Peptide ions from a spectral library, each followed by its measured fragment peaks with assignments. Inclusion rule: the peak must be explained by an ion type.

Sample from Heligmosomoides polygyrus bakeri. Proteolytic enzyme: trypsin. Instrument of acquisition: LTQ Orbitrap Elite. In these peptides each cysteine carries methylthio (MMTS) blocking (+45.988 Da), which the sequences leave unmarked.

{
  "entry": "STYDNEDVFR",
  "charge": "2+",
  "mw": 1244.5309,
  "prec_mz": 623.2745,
  "mass_to_charge": [120.080,136.075,161.091,171.079,175.118,189.086,237.123,265.118,279.095,322.187,334.140,393.139,421.253,467.176,520.721,529.234,536.283,614.266,647.314,665.325,762.345,779.368,877.371,894.394,1057.457],
  "height": [55,999,395,80,191,401,152,54,156,199,152,31,173,34,53,119,262,88,29,193,51,495,94,920,775],
  "label": ["Imm-F","Imm-Y","a2","b2-H2O","y1","b2","internal TY-CO","internal TY","internal YD","y2","b3-H2O","internal YDN","y3","b4","y8-NH3^2","y8^2","y4","prec-H2O^2","y5-H2O","y5","y6-NH3","y6","y7-NH3","y7","y8"]
}
Est. probability: 0.99

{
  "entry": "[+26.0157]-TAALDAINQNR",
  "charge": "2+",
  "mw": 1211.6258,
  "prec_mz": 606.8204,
  "mass_to_charge": [171.112,175.118,199.107,229.118,242.149,270.144,289.162,300.155,355.232,371.191,383.229,417.221,472.251,480.243,498.256,514.237,531.264,569.292,644.348,715.385,813.386,830.411,926.472,943.495,997.507,1014.532,1085.570],
  "height": [519,42,773,26,63,939,48,70,45,54,68,54,30,29,162,38,316,85,262,447,58,999,41,528,75,698,28],
  "label": ["a2","y1","b2","internal LD","a3","b3","y2","internal ALD","a4","internal AALD","b4","y3","y8^2","b5-H2O","b5","y4-NH3","y4","b6","y5","y6","y7-NH3","y7","y8-NH3","y8","y9-NH3","y9","y10"]
}
Est. probability: 0.85

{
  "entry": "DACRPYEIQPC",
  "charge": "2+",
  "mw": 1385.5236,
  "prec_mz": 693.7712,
  "mass_to_charge": [101.070,136.075,159.078,168.014,242.150,265.067,375.116,441.168,492.170,497.711,752.284,853.333,881.329,966.418,994.413,1094.476,1122.470],
  "height": [45,25,22,41,24,999,49,46,35,15,21,17,261,44,161,174,527],
  "label": ["Imm-Q","Imm-Y","a2","y1","internal IQ","y2","y3-H2O","b7^2","b4","b8^2","b6","a7","b7","a8","b8","a9","b9"]
}
Est. probability: 0.99

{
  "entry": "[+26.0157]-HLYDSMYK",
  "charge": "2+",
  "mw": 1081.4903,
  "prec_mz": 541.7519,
  "mass_to_charge": [104.052,110.071,130.085,164.081,219.079,249.171,277.166,292.163,310.176,366.129,412.234,440.228,528.249,532.748,555.256,614.297,624.277,642.288,745.335,755.318,773.328,806.339,908.399,919.423,936.391],
  "height": [221,225,504,947,29,353,999,132,973,79,38,282,427,113,621,62,479,953,296,869,649,909,212,529,313],
  "label": ["Imm-M","Imm-H","y1-NH3","b1","internal SM","a2","b2","y2-H2O","y2","internal YDS","a3","b3","y4","prec-H2O^2","b4","a5","b5-H2O","b5","a6","b6-H2O","b6","y6","a7","y7","b7"]
}
Est. probability: 0.85

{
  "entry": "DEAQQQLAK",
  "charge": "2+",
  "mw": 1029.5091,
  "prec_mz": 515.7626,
  "mass_to_charge": [102.055,200.101,217.083,245.076,257.125,316.114,328.161,331.233,358.209,393.726,442.265,444.176,456.218,459.293,570.325,587.352,698.384,715.411,769.422,786.448],
  "height": [55,168,999,896,76,130,36,135,43,62,52,38,49,128,125,315,170,272,90,632],
  "label": ["Imm-E","internal AQ","a2","b2","internal QQ","b3","internal AQQ","y3","y6^2","y7^2","y4-NH3","b4","internal AQQQ","y4","y5-NH3","y5","y6-NH3","y6","y7-NH3","y7"]
}
Est. probability: 0.99